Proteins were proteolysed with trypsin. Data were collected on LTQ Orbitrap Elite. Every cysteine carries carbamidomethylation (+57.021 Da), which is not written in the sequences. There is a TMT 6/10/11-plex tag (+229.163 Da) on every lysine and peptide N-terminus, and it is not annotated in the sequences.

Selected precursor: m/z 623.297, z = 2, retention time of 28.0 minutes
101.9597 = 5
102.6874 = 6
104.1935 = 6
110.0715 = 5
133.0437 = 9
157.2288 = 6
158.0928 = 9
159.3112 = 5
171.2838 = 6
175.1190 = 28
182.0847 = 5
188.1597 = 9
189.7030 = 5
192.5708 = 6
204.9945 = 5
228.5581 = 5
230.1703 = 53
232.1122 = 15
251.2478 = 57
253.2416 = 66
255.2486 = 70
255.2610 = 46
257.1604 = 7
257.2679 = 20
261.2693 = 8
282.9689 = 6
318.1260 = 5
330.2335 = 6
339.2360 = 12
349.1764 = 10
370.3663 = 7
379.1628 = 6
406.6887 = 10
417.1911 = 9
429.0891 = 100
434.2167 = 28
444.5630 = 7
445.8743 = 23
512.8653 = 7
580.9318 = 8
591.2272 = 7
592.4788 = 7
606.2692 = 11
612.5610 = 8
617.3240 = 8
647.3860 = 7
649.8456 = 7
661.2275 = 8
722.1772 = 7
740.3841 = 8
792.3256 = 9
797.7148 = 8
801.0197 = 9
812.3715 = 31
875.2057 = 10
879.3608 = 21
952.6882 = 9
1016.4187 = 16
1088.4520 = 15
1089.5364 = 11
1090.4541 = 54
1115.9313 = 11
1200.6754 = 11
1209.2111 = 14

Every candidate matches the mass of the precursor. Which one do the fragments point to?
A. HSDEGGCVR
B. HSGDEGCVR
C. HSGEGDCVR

C fits best. b and y ions matched in the spectrum: 6 for A, 6 for B and 8 for C.

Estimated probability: 0.99
Matched peaks:
230.1703	intact tag
812.3715	b6
175.1190	y1
434.2167	y3
879.3608	y8
339.2360	a1
606.2692	y5
349.1764	b5++
406.6887	b6++
133.0437	C(cam) immonium
158.0928	y1-NH3
792.3256	y7
417.1911	y3-NH3
257.1604	y2-NH3
110.0715	H immonium